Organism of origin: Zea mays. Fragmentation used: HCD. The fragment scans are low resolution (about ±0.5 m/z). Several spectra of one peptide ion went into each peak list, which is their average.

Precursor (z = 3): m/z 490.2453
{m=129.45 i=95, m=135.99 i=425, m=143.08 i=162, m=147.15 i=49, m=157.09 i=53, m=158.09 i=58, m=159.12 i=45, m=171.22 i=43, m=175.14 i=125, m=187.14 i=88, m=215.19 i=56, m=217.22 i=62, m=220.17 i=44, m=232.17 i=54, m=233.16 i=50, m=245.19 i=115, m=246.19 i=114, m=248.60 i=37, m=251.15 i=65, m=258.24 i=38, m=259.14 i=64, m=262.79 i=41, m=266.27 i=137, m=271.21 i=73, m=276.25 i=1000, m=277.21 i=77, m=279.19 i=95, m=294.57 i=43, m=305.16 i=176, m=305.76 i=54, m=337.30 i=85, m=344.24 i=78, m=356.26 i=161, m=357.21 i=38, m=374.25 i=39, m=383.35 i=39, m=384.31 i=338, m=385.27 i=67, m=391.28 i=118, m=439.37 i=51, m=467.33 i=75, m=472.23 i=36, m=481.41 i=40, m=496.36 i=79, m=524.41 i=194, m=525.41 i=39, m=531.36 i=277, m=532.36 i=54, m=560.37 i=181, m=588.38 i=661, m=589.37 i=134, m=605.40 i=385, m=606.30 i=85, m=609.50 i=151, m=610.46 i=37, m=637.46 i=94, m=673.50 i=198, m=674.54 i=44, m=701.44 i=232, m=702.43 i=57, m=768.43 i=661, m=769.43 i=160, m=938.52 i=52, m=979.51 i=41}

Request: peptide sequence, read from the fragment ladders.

The precursor's neutral mass is 1467.714 Da, given m/z 490.2453 and charge 3+.

y ions: C-terminus first, starting mass water plus a proton (19.018):
y1 175.14: +156.12 = R
y2 276.25: +101.11 = T
y3 391.28: +115.03 = D
y5 605.40: +214.12 = maybe D + V, or L/I + T; order not shown
y6 768.43: +163.03 = Y
y8 938.52: +170.09 = maybe A + V, or G + L/I; order not shown
Gap from the last y ion to MH+: 530.20 = residues not identified by this step

b series read N-terminus first; origin at a proton (1.007):
b2 271.21: +270.20 = maybe N + R; order not shown
b3 384.31: +113.10 = L/I
b4 531.36: +147.05 = a gap consistent with F, or M(+15.99)
b5 588.38: +57.02 = G
b6 701.44: +113.06 = L/I
b8 979.51: +278.07 = maybe D + Y, or F + M, or M + M(+15.99); order not shown

b 979.51 plus y 605.40 differs from the neutral mass plus two protons by 115.18 = D
b 979.51 plus y 391.28 differs from the neutral mass plus two protons by 98.94 = V

These steps get as far as [270.20 Da]L[147.05 Da]GLYDVDTR, leaving the gaps open. L stands for leucine or isoleucine, which have the same mass.

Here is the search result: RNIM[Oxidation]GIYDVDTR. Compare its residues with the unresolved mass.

- RN: calculated 270.144, observed 270.20
- M[Oxidation]: calculated 147.035, observed 147.05
Its calculated mass is 1467.714 Da, and the precursor gives 1467.714.

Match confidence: almost certain
Peak labels: y2 = 276.25, b5 = 588.38, y6 = 768.43, y5 = 605.40, b3 = 384.31, b4 = 531.36, b6 = 701.44, a5 = 560.37, a3 = 356.26, y6 13C = 769.43, b4^2+ = 266.27, b5 13C = 589.37, y1 = 175.14, y3 = 391.28, y5 13C = 606.30, b2 = 271.21, b3 13C = 385.27, b6 13C = 702.43, b4 13C = 532.36, y8 = 938.52, b8 = 979.51, y3-17 = 374.25, y2-18 = 258.24, y4-18 = 472.23